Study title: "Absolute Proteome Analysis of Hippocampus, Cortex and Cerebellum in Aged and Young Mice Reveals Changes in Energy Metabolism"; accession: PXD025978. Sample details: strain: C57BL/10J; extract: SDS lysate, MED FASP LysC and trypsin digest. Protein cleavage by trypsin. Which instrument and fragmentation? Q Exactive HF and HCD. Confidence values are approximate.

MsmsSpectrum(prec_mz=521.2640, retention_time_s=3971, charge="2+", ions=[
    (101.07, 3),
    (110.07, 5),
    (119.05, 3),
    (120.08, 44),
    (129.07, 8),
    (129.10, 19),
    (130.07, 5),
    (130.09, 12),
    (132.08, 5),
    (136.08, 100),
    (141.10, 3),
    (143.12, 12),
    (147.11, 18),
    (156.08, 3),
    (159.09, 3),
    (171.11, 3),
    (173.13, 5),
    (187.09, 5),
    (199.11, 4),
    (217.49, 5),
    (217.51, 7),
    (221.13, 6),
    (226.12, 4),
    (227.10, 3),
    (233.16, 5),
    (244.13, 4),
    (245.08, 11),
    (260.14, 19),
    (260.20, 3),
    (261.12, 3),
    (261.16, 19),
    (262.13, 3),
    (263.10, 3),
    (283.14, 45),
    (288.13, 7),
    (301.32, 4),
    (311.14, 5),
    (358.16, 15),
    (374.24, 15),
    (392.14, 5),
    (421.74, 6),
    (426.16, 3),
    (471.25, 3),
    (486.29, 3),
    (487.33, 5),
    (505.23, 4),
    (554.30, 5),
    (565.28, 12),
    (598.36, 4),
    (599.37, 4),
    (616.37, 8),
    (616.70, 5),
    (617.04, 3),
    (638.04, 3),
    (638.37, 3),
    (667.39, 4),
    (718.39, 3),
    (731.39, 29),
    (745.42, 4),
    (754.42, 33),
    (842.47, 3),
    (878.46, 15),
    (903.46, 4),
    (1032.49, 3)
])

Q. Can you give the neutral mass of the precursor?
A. 1040.513 Da, which is the difference m/z − 1.00728 multiplied by 2.

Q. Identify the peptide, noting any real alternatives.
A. YFDEILNK
Certainty: secure, 99%
Runners-up: nothing close

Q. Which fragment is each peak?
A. y1 +K at 147.11, y2 +N at 261.16, y3 +L at 374.24, y4 +I at 487.33, y5 +E at 616.37, y6 +D at 731.39, y7 +F at 878.46, b2 +YF at 311.14, b3 +D at 426.16, y1-H2O at 129.10, y1-NH3 at 130.09, y2-NH3 at 244.13, a2 at 283.14, internal DE at 245.08, internal FD at 263.10, internal DEI at 358.16, internal FDE at 392.14, internal DEIL at 471.25, internal FDEI at 505.23, imm. F at 120.08, imm. Y at 136.08

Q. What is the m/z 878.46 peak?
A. The ion y7 accounts for m/z 878.46: the last 7 residues (FDEILNK), charge 1+.

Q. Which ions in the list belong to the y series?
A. y1, y2, y3, y4, y5, y6 and y7.

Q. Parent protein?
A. Plexin-C1 (Plxnc1, Q9QZC2), residues 1537 to 1544.

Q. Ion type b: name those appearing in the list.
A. b2 and b3.